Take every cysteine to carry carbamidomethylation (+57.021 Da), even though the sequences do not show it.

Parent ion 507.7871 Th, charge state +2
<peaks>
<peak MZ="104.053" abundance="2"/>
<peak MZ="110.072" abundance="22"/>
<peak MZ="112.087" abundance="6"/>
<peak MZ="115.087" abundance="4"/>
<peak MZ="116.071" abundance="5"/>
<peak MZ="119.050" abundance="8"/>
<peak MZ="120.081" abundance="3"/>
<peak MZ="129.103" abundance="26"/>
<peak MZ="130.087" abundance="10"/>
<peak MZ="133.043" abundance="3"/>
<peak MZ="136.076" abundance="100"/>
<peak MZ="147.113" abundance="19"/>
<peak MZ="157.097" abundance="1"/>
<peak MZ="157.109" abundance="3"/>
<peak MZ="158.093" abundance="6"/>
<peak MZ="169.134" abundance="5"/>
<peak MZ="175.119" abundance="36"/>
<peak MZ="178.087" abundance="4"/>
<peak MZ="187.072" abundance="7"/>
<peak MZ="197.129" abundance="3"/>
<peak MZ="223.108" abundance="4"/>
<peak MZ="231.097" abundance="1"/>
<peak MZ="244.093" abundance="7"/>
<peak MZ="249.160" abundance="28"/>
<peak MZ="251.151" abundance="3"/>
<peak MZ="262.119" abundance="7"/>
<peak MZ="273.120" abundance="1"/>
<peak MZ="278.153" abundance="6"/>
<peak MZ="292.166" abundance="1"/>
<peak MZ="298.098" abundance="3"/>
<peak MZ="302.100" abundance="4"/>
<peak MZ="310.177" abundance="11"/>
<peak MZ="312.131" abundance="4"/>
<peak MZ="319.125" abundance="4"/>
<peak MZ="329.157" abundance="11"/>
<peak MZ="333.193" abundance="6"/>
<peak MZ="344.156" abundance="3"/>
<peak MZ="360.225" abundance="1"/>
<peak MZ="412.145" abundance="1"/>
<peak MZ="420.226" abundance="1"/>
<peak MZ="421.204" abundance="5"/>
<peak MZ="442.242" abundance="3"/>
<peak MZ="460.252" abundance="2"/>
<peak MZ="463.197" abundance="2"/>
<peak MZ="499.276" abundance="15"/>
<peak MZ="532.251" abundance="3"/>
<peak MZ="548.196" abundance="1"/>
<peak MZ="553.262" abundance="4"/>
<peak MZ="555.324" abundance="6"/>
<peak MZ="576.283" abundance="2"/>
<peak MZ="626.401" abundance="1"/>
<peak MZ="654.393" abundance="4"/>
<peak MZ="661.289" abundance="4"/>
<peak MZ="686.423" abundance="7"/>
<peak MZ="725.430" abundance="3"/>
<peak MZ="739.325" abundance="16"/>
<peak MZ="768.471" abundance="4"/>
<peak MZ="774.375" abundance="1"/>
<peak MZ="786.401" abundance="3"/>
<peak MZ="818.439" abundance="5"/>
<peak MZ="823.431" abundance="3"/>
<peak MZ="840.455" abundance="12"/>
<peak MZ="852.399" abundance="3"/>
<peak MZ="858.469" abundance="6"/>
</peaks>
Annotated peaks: 175.119: y1 +R; 460.252: y4 +VAD; 686.423: y6 +II; 858.469: y8 +GD; 329.157: b3 +RGD; 442.242: b4 +I; 555.324: b5 +I; 654.393: b6 +V; 725.430: b7 +A; 840.455: b8 +D; 157.109: y1-H2O; 158.093: y1-NH3; 273.120: y2-NH3; 344.156: y3-NH3; 312.131: b3-NH3; 823.431: b8-NH3; 626.401: a6; 499.276: precursor-NH3++; 112.087: immonium R-NH3
Sequence: RGDIIVADR - 99%
Theoretical neutral mass: 1013.5618 Da
Bond coverage: 7 of 8
Observed mass: 1013.560 Da
Order not fixed by the main ion series: G2-D3

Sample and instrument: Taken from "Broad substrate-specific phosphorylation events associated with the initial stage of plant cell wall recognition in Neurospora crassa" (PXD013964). This one is from Neurospora crassa. Recorded for this sample: strain: FGSC 2489; genotype: wild type; medium: Vogel's salts, pre-grown on 2% sucrose; treatment: D-galacturonic acid + L-rhamnose; dose: 1 mM each; time: 2 minute. Cleaved with trypsin. Acquisition was done on Q Exactive.